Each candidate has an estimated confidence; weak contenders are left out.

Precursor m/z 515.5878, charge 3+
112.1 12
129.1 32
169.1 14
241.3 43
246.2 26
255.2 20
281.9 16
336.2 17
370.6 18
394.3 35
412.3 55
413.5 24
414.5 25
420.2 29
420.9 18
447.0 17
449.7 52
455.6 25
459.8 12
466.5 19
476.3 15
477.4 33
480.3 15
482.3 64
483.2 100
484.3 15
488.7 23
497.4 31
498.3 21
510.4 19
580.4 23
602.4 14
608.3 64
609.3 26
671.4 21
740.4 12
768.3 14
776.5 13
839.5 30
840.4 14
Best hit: no reliable match
Neutral mass: 1543.742 Da

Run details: Species sampled: Homo sapiens. The sample: material: fresh frozen brain tissue; clinical group: normal brain. Measured on Orbitrap Fusion Lumos. Fragment m/z values are accurate only to about 0.5.